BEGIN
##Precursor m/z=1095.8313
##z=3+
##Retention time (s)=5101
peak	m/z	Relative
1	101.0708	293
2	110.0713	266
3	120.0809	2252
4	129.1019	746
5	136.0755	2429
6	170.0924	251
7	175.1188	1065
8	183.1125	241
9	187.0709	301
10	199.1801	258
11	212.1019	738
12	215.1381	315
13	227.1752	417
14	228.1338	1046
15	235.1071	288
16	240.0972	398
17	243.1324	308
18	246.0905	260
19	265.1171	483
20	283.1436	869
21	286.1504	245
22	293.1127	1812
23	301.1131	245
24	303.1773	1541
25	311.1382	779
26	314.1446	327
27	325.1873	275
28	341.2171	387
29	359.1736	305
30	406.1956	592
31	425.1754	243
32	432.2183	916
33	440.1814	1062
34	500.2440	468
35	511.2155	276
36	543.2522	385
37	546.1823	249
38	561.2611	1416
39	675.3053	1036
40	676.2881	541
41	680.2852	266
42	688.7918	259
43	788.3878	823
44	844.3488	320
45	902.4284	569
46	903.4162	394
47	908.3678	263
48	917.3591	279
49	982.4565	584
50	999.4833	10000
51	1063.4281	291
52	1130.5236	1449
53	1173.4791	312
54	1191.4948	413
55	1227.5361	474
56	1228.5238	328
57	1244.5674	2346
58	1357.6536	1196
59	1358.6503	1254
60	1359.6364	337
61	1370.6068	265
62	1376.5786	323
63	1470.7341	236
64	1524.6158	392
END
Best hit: ADNN(deam)FN(deam)KEQQNAFYEILNMPNLNEEQR
Estimated confidence: uncertain
Competing matches: ADN(deam)N(deam)FNKEQQNAFYEILNMPNLNEEQR, outside chance; ADNN(deam)FNKEQ(deam)QNAFYEILNMPNLNEEQR, outside chance; ADN(deam)NFN(deam)KEQQNAFYEILNMPNLNEEQR, outside chance
Localization is not certain.
From protein: Immunoglobulin G-binding protein A (spa, P38507)
Residues: 154-180
Taxon: Staphylococcus aureus
Measured neutral mass: 3284.472 Da
Assignments for the leading candidate: 175.1188 y1 +R, 303.1773 y2 +Q, 432.2183 y3 +E, 561.2611 y4 +E, 675.3053 y5 +N, 788.3878 y6 +L, 902.4284 y7 +N, 999.4833 y8 +P, 500.2440 y8^2, 1130.5236 y9 +M, 1244.5674 y10 +N, 1357.6536 y11 +L, 1470.7341 y12 +I, 187.0709 b2 +AD, 301.1131 b3 +N, 1063.4281 b9, 1191.4948 b10 +Q, 1376.5786 b12 +NA, 688.7918 b12^2, 908.3678 b15^2 +FYE, 286.1504 y2-17, 543.2522 y4-18, 982.4565 y8-17, 1227.5361 y10-17, 546.1823 b5-17, 917.3591 b8-18, 1173.4791 b10-18, 199.1801 internal-IL-28, 212.1019 internal-PN, 215.1381 internal-EI-28, 227.1752 internal-IL, 228.1338 internal-LN, 243.1324 internal-EI, 246.0905 internal-NM, 265.1171 internal-YE-28, 283.1436 internal-FY-28, 293.1127 internal-YE, 311.1382 internal-FY, 314.1446 internal-QNA, 325.1873 internal-PNL, 341.2171 internal-ILN, 359.1736 internal-LNM, 406.1956 internal-YEI, 440.1814 internal-FYE, 511.2155 internal-AFYE, 101.0708 imm. Q, 120.0809 imm. F, 136.0755 imm. Y, 1358.6503 y11 13C

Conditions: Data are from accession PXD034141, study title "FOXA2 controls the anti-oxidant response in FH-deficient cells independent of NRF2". Species sampled: Mus musculus. The study examines how loss of fumarate hydratase (Fh1) and fumarate accumulation remodel chromatin and identifies FOXA2 as a regulator of anti-oxidant genes independent of NRF2. FOXA2 interactors were identified by RIME (rapid immunoprecipitation mass spectrometry of endogenous proteins) in Fh1 floxed control and Fh1-deficient mouse cells, with normal IgG pull-downs as controls, in triplicate. Recorded for this sample: strain: Fh1fl/fl cell line; material: cells; genotype: wild type (Fh1 floxed); treatment: normal IgG pull-down; time: 48 hours culture; extract: RIME immunoprecipitation, on-bead tryptic digest. The proteins had been digested by trypsin. Spectra from Q Exactive HF, fragmentation method HCD.